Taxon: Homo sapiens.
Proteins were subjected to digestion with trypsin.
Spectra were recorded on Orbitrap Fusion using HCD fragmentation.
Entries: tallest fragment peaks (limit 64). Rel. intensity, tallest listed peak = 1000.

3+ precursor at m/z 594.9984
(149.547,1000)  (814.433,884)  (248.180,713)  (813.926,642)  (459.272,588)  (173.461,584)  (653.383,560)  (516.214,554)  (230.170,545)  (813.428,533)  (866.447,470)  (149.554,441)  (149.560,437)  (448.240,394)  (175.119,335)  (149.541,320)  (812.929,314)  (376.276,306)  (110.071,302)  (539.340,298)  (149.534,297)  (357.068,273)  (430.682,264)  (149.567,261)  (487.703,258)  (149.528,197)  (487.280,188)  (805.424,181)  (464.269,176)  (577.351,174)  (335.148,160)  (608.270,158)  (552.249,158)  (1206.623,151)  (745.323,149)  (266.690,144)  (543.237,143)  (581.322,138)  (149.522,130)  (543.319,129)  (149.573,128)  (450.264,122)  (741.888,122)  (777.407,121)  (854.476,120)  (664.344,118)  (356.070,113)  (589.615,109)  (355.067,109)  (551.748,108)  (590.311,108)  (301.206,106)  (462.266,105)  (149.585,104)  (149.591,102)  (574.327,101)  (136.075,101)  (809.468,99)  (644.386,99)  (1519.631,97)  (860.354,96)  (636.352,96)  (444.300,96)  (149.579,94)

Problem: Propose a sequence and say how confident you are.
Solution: [TMT6plex]-AYISSDQQEK[TMT6plex]R
Confidence: confident, 99%

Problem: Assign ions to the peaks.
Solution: 136.075 -> imm. Y, 175.119 -> y1, 230.170 -> intact tag, 266.690 -> y2(2+), 301.206 -> b1, 450.264 -> y5-18(2+), 459.272 -> y5(2+), 464.269 -> b2, 577.351 -> b3, 644.386 -> y3-17, 741.888 -> y10(2+), 866.447 -> b6, 1206.623 -> y8

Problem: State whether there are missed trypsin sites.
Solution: Yes, 1: after K10.

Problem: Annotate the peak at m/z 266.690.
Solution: m/z 266.690: y2(2+), the last 2 residues (KR), charge 2+.